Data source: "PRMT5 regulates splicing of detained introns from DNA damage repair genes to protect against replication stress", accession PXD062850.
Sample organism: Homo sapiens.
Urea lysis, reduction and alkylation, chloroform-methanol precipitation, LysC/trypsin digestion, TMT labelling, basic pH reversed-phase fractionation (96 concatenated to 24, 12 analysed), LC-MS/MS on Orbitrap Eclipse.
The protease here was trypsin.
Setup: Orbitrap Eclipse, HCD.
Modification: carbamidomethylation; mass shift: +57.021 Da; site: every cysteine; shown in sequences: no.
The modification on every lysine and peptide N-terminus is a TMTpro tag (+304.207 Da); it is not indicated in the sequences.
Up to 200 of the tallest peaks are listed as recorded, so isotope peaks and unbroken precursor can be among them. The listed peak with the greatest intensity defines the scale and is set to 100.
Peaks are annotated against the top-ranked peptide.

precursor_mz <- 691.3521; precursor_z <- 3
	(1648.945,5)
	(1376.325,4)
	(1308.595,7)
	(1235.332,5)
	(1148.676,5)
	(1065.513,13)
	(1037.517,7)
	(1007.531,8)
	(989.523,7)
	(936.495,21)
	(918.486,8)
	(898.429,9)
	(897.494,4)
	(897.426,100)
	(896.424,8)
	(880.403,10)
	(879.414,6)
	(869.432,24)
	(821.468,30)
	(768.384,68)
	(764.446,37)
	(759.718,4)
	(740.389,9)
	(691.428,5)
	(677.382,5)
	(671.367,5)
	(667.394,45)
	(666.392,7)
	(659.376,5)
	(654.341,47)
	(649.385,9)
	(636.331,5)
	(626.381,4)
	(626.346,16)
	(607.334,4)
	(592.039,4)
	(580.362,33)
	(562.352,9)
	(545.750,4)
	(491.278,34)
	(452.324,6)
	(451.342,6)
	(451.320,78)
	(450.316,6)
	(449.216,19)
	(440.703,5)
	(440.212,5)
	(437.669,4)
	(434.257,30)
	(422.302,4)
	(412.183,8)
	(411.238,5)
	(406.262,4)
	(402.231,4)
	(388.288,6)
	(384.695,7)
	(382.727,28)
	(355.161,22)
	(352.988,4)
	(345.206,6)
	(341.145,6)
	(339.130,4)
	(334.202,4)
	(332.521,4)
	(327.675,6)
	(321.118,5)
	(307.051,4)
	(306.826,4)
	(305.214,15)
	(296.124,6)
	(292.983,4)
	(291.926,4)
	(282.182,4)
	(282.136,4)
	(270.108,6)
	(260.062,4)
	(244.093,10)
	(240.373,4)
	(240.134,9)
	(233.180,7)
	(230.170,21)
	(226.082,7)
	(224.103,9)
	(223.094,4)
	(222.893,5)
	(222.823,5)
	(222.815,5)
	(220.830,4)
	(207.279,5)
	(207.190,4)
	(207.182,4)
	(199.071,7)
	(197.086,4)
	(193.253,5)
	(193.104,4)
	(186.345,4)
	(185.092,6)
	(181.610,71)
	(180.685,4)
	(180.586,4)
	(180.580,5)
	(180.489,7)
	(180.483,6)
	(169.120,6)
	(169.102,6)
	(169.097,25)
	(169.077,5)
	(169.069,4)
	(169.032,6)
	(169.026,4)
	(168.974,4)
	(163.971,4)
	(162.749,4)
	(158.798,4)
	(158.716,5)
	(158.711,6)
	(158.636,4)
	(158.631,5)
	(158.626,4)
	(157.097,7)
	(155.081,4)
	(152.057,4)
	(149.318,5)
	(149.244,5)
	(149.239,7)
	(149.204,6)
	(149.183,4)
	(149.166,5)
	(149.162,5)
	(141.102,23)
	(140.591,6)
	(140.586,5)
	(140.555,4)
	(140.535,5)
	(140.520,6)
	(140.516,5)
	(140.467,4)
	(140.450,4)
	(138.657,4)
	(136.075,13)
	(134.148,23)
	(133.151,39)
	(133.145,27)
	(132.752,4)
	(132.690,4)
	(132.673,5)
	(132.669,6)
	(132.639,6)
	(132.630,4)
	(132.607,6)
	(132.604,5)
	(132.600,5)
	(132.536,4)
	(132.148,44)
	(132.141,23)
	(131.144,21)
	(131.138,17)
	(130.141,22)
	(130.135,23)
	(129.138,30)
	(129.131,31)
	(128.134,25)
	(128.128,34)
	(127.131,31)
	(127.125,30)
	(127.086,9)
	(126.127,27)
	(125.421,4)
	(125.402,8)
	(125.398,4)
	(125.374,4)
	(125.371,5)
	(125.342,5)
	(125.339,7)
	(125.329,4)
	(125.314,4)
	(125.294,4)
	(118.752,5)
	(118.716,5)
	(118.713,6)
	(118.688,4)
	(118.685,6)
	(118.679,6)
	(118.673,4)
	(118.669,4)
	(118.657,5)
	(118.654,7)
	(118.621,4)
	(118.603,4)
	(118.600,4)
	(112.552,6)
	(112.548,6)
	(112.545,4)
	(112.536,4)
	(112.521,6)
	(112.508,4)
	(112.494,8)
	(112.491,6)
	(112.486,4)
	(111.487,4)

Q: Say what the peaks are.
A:
451.320  y1
580.362  y2
667.394  y3
334.202  y3++
764.446  y4
382.727  y4++
821.468  y5
411.238  y5++
936.495  y6
1007.531  y7
434.257  b1
491.278  b2
654.341  b3
768.384  b4
897.426  b5
1065.513  b7
1308.595  b10
562.352  y2-H2O
649.385  y3-H2O
402.231  y5-H2O++
918.486  y6-H2O
989.523  y7-H2O
636.331  b3-H2O
879.414  b5-H2O
880.403  b5-NH3
406.262  a1
626.346  a3
740.389  a4
869.432  a5
1037.517  a7
127.086  int. GP-CO
141.102  int. PA-CO
155.081  int. GP
157.097  int. PS-CO
169.097  int. PA
185.092  int. PS
226.082  int. NE-H2O
240.134  int. PAA
244.093  int. NE
270.108  int. DGP
341.145  int. NEP
355.161  int. PAAD
412.183  int. NEPA
136.075  imm(Y)
305.214  tag ion
126.127  reporter ion
127.125  reporter ion
127.131  reporter ion
128.128  reporter ion
128.134  reporter ion
129.131  reporter ion
129.138  reporter ion
130.135  reporter ion
130.141  reporter ion
131.138  reporter ion
131.144  reporter ion
132.141  reporter ion
132.148  reporter ion
133.145  reporter ion
133.151  reporter ion
134.148  reporter ion
452.324  y1 isotope
898.429  b5 isotope

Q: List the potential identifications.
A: EGYNEPAADGPSEK
Estimated confidence: near certain

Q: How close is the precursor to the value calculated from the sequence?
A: The error is -0.5 ppm, given a calculated m/z of 691.3524.